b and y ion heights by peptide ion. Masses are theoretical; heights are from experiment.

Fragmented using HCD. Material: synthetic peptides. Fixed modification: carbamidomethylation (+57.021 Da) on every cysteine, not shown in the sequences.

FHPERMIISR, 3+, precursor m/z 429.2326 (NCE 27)
<peaks>
175.119 | 2 y1
285.135 | 20 b2
388.234 | 3 y6²⁺
501.282 | 100 y8²⁺
569.811 | 3 y9²⁺
619.360 | 1 y5
</peaks>

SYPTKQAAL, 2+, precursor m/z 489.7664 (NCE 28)
<peaks>
132.102 | 5 y1
203.139 | 3 y2
251.103 | 11 b2
364.719 | 100 y7²⁺
402.235 | 1 y4
446.250 | 1 y8²⁺
530.330 | 5 y5
631.377 | 7 y6
728.430 | 49 y7
776.394 | 2 b7
847.431 | 2 b8
</peaks>

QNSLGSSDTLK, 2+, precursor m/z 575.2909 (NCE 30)
<peaks>
147.113 | 10 y1
243.109 | 11 b2
260.197 | 5 y2
330.141 | 7 b3
361.245 | 10 y3
476.271 | 3 y4
563.304 | 10 y5
650.336 | 17 y6
707.357 | 100 y7
820.441 | 21 y8
907.473 | 34 y9
1021.516 | 6 y10
</peaks>

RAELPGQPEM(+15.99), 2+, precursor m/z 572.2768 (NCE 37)
<peaks>
166.053 | 68 y1
295.096 | 15 y2
357.188 | 28 b3
392.149 | 73 y3
470.272 | 38 b4
624.346 | 25 b6
674.281 | 4 y6
752.405 | 100 b7
978.500 | 12 b9
</peaks>

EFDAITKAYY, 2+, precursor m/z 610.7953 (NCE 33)
<peaks>
182.081 | 75 y1
277.118 | 18 b2
345.145 | 25 y2
392.145 | 25 b3
416.182 | 7 y3
463.182 | 20 b4
544.277 | 36 y4
576.266 | 5 b5
645.324 | 100 y5
677.314 | 4 b6
758.408 | 38 y6
805.409 | 4 b7
829.445 | 19 y7
876.446 | 21 b8
944.472 | 25 y8
1039.510 | 8 b9
</peaks>

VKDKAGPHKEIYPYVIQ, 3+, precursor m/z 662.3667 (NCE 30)
<peaks>
147.076 | 75 y1
228.171 | 4 b2
260.160 | 44 y2
343.198 | 5 b3
471.293 | 2 b4
522.292 | 2 y4
542.330 | 2 b5
599.351 | 2 b6
602.346 | 3 b11²⁺
619.345 | 2 y5
683.878 | 17 b12²⁺
732.404 | 6 b13²⁺
813.936 | 46 b14²⁺
833.463 | 3 b8
863.470 | 100 b15²⁺
920.012 | 23 b16²⁺
1090.600 | 1 b10
1203.684 | 2 b11
1366.748 | 6 b12
</peaks>